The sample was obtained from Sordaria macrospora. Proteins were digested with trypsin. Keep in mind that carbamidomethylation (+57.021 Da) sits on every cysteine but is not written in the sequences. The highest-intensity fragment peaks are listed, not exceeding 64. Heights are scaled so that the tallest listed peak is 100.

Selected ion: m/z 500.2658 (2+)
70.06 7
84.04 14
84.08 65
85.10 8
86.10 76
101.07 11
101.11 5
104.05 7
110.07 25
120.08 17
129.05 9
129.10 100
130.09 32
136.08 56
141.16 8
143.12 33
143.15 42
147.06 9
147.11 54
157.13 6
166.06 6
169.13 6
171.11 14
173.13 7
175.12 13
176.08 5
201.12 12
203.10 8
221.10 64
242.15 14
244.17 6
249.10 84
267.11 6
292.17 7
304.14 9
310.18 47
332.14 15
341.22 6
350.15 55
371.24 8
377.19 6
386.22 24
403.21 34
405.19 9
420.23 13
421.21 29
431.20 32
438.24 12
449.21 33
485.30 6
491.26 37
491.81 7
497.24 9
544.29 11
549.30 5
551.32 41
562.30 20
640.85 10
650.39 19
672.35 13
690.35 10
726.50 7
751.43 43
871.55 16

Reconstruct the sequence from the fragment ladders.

Precursor m/z = 500.2658, charge = 2+, neutral mass = 998.517 Da.

Series: y; read from: C-terminus; start: water plus a proton (19.018):
y1 147.11: +128.09 = K
y2 310.18: +163.07 = Y
y3 438.24: +128.06 = Q
y4 551.32: +113.08 = L/I
y5 650.39: +99.07 = V
y6 751.43: +101.04 = T
Taking the last y ion from MH+ leaves 248.09 = a gap that may be M(+15.99) + T (this step gives no order)

From a start of one proton (1.007), the b ions read from the N-terminal end:
b2 249.10: +248.09 = a gap that may be M(+15.99) + T (this step gives no order)
b3 350.15: +101.05 = T
b4 449.21: +99.06 = V
b5 562.30: +113.09 = L/I
b6 690.35: +128.05 = Q
Beyond the last b ion, up to the whole peptide (MH+, less water): 291.16 = a gap that may be K + Y (this step gives no order)

These singly charged ions give only part of the sequence: [248.09 Da]TVLQYK. L is written for L/I.

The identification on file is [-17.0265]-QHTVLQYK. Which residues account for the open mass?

248.09 = [-17.0265]-QH (calculated 248.091)
Total: 998.519 Da calculated, 998.517 Da from the precursor.

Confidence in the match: confident
Peak annotations: y(1)-H2O 129.10, b(2) 249.10, immonium L/I 86.10, immonium K-NH3 84.08, a(2) 221.10, immonium Y 136.08, b(3) 350.15, y(1) 147.11, y(2) 310.18, y(6) 751.43, y(4) 551.32, parent-H2O^2+ 491.26, b(4) 449.21, b(4)-H2O 431.20, y(1)-NH3 130.09, y(3)-NH3 421.21, immonium H 110.07, b(5) 562.30, y(5) 650.39, b(3)-H2O 332.14, internal-LQ 242.15, a(1) 84.04, b(6)-H2O 672.35, y(3)-H2O 420.23, y(3) 438.24, internal-TV 201.12, immonium Q 101.07, b(5)-H2O 544.29, b(6) 690.35, internal-TV-CO 173.13, y(2)-H2O 292.17, internal-VLQ 341.22, immonium K 101.11